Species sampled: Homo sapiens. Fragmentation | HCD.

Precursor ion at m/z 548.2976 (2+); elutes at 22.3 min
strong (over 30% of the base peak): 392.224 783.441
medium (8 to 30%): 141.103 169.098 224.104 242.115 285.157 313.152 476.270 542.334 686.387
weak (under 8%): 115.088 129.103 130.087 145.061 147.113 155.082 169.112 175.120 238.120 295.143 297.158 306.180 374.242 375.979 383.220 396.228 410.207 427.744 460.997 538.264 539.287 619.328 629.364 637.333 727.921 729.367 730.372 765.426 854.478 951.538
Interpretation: GSPAPGSPAQVK [0.99]
Modifications: none
Elemental formula: C47H78N14O16
Precursor mass error: +7.9 ppm
Backbone bonds with an ion: 8 of 11
Protein's organism: Homo sapiens
Neutral mass: 1094.581 Da
Fragment matches:
m/z 129.103: y1-H2O
m/z 130.087: y1-NH3
m/z 141.103: internal PA-CO
m/z 145.061: b2
m/z 147.113: y1
m/z 155.082: internal PG
m/z 169.098: internal PA
m/z 224.104: b3-H2O
m/z 242.115: b3
m/z 285.157: a4
m/z 295.143: b4-H2O
m/z 297.158: internal PAQ
m/z 306.180: y6-H2O 2+
m/z 313.152: b4
m/z 374.242: y3
m/z 383.220: y8-H2O 2+
m/z 392.224: y8 2+
m/z 396.228: internal PAQV
m/z 410.207: b5
m/z 427.744: y9 2+
m/z 476.270: y10 2+
m/z 538.264: internal PGSPAQ
m/z 539.287: parent-H2O 2+
m/z 542.334: y5
m/z 629.364: y6
m/z 686.387: y7
m/z 765.426: y8-H2O
m/z 783.441: y8
m/z 854.478: y9
m/z 951.538: y10